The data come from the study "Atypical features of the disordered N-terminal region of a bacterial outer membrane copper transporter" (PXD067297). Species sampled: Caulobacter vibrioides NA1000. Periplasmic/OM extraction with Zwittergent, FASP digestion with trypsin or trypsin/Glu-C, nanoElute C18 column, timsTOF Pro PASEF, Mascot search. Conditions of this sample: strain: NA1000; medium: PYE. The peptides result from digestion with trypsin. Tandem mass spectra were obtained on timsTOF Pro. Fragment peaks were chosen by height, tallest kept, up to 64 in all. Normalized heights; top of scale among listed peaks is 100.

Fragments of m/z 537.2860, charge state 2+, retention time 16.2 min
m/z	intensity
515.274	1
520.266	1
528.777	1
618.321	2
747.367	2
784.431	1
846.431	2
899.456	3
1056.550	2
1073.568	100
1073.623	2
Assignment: ARVENLTDR
Chance of being right: 90%
Chemical formula: C43H76N16O16 | Error: -4.7 ppm | Intensity explained: 95% | Bond coverage: 5 of 8 | Source protein: TonB-dependent receptor (CCNA_03023, A0A0H3CAJ6) | Precursor neutral mass: 1072.557 Da | Order not fixed by the main ion series: A1-R2, N5-T7
Identified fragments: 528.78 is prec-NH3^2+, 618.32 is y5, 747.37 is y6, 784.43 is b7, 846.43 is y7, 899.46 is b8, 1073.57 is prec